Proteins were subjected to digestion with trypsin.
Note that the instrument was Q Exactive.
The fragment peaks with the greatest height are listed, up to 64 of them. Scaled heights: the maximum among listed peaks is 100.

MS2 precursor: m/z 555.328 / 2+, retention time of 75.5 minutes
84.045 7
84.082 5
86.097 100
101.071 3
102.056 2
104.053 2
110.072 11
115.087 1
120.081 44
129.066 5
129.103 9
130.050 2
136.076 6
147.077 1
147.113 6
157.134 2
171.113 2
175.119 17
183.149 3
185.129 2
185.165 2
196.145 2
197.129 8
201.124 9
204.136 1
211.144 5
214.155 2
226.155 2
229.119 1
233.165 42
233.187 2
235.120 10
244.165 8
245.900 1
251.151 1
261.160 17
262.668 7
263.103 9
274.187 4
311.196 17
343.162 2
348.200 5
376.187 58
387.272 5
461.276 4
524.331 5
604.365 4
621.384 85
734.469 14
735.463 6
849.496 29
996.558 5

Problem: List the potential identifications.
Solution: LFDIPHIVR, probability 99%

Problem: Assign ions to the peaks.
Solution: y1 = 175.119 | y2 = 274.187 | y3 = 387.272 | y4 = 524.331 | y4(2+) = 262.668 | y5 = 621.384 | y5(2+) = 311.196 | y6 = 734.469 | y7 = 849.496 | y8 = 996.558 | b2 = 261.160 | b3 = 376.187 | a2 = 233.165 | internal-IP-28 = 183.149 | internal-DI-28 = 201.124 | internal-IP = 211.144 | internal-DI = 229.119 | internal-PH = 235.120 | internal-HI = 251.151 | internal-FD = 263.103 | Imm-L/I = 86.097 | Imm-H = 110.072 | Imm-F = 120.081

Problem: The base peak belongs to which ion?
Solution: That's Imm-L/I at m/z 86.097, in other words the immonium ion of leucine or isoleucine.

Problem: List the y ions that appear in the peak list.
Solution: y1, y2, y3, y4, y5, y6, y7 and y8.

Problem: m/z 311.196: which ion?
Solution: For m/z 311.196, the assignment is y5(2+): the last 5 residues (PHIVR), charge 2+.

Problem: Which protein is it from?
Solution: Transcriptional regulator, AsnC family (Pden_0651, A1AZR9), residues 60 to 68.